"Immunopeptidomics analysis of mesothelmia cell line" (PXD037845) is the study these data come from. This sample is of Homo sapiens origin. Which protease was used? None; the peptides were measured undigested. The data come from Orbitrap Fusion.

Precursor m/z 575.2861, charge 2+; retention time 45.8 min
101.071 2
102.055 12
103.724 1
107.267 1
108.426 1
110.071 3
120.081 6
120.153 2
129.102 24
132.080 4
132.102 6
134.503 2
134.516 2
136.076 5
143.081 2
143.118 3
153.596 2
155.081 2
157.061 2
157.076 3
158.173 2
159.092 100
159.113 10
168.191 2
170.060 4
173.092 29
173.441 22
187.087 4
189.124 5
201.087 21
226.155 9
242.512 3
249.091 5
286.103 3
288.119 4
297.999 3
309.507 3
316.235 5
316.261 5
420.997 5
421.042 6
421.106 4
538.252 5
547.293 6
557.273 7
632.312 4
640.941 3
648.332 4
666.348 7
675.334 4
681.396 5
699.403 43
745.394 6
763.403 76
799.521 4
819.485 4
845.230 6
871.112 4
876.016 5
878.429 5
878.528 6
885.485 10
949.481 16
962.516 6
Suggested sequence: AEWPKTM[Oxidation]TGL
Confidence: 99%
Matched intensity: 62%
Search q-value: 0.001
From protein: Protein phosphatase 1D (PPM1D, O15297)
Protein's organism: Homo sapiens
Observed mass: 1148.558 Da
Order not fixed by the main ion series: A1-E2, T6-T8
Fragment annotation:
132.102: y1
189.124: y2
538.252: y5
666.348: y6
763.403: y7
949.481: y8
201.087: b2
648.332: y6-H2O
699.403: y7-CH4SO
745.394: y7-H2O
885.485: y8-CH4SO
173.092: a2
226.155: int PK
249.091: int TM[Oxidation]
632.312: int PKTM[Oxidation]TG
102.055: immonium E
159.092: immonium W